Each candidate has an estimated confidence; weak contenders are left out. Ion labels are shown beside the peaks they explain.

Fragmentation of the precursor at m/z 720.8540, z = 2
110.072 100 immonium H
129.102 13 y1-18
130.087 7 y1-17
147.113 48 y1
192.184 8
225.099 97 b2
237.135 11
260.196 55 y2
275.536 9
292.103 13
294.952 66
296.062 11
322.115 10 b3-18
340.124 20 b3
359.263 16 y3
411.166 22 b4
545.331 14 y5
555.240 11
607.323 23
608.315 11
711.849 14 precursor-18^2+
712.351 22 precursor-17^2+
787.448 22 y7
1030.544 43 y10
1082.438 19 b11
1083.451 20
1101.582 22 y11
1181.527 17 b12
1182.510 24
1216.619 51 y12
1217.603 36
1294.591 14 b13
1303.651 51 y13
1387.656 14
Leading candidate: HSDAGADELGEVIK
Confidence in the match: firm, 99%
Mods: none
Monoisotopic mass: 1439.6892 Da
Matched intensity: 72%
From protein: Protein SET (SET, Q01105)
Position in protein: 209-222
Species: Homo sapiens

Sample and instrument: The sample originates from Homo sapiens. Fragmentation mode: HCD.